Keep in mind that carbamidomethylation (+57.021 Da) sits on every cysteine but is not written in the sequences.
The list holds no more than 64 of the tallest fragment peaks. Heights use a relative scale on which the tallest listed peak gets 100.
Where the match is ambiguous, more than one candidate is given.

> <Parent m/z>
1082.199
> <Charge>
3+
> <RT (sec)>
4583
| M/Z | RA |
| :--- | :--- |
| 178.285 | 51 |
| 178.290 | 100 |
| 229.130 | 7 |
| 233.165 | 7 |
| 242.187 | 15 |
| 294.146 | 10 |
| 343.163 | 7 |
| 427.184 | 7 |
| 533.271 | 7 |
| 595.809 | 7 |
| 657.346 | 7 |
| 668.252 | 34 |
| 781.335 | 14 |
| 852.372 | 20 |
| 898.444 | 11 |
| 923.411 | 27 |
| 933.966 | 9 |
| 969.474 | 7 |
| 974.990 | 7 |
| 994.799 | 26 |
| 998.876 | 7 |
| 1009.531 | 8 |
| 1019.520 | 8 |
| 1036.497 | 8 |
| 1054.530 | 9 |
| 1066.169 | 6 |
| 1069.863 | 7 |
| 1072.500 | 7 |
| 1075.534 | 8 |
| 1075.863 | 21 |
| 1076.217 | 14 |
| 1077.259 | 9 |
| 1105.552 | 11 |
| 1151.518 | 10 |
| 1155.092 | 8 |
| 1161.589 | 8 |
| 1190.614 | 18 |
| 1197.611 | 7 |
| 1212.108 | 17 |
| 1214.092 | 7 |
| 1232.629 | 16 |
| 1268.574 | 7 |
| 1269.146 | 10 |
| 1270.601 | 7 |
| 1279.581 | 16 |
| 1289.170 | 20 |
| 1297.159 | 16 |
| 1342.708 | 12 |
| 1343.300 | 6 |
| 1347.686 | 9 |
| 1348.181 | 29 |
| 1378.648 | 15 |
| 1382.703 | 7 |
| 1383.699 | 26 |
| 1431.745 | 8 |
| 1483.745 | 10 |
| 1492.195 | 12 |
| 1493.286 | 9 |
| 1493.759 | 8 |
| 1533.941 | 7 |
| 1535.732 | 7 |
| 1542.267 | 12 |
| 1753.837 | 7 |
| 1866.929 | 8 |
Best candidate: DDTILVSIM(ox)HVNNEIGVVQDIAAIGEM(ox)CR
Est. probability: 0.90
Elemental formula: C135H226N38O48S3
Calculated mass: 3243.5574 Da
Cleavages seen: 10 of 28
From protein: Cysteine desulfurase IscS (iscS, P0A6B9)
Position in protein: 143-171
Stretches of unproven order: D1-V6, S7-V17, G25-C28
Annotation: 668.252 [y5]; 923.411 [y8]; 852.372 [y7]; 1289.170 [b24²⁺]; 1232.629 [b23²⁺]; 1279.581 [y11]; 1378.648 [y12]; 781.335 [y6]; 1151.518 [y10]; 933.966 [b17²⁺]; 1866.929 [b17]; 1161.589 [b21²⁺]; 1036.497 [y9]; 974.990 [b18-NH3²⁺]; 427.184 [b4-H2O]; 657.346 [b6]; 1535.732 [b28²⁺]; 343.163 [internal VQD]

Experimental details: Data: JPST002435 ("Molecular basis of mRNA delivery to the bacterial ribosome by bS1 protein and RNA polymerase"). Source species: Escherichia coli. Cleaved with trypsin. The instrument in this experiment was Orbitrap Fusion Lumos; ions were fragmented by HCD.